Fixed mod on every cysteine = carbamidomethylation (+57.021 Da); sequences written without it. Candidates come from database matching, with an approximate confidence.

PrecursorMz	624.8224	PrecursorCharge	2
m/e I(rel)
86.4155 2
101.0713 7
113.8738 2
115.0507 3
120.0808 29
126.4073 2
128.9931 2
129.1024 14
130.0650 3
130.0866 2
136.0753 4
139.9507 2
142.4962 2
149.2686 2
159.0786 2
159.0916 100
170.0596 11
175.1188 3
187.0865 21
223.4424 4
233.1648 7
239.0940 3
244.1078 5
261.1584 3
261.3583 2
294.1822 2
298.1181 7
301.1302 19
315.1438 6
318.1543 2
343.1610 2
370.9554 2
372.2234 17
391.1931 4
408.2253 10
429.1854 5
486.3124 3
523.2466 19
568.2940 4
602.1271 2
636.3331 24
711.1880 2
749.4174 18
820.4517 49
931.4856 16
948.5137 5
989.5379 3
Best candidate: GGWQAILDNFK (very strong)
Chemical formula: C58H85N15O16; Calculated monoisotopic mass: 1247.6299 Da; Precursor error: +0.3 ppm; Explained intensity: 74%; Bond coverage: 8 of 10; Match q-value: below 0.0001; From protein: Putative activator of Hsp90 ATPase 1 family protein (NVIE_2950, A0A060HNV7); Position in protein: 124-134; Observed mass: 1247.630 Da; Order taken from the database: F10-K11
Explained peaks: 294.1822 (y2 +FK), 408.2253 (y3 +N), 523.2466 (y4 +D), 636.3331 (y5 +L), 749.4174 (y6 +I), 820.4517 (y7 +A), 948.5137 (y8 +Q), 115.0507 (b2 +GG), 301.1302 (b3 +W), 429.1854 (b4 +Q), 129.1024 (y1-H2O), 130.0866 (y1-NH3), 391.1931 (y3-NH3), 931.4856 (y8-NH3), 244.1078 (GW internal), 315.1438 (WQ internal), 343.1610 (LDN internal), 101.0713 (imm Q), 120.0808 (imm F), 159.0916 (imm W)

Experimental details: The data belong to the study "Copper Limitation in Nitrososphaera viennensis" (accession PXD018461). Derived from Nitrososphaera viennensis EN76. Conditions of this sample: strain: EN76; material: cells; treatment: copper limitation (TETA chelator); time: 13 days; extract: TRIzol protein extract. Proteolysis: trypsin. Acquisition was done on Q Exactive Plus. The software merged each recognised isotope cluster into one peak at charge 1.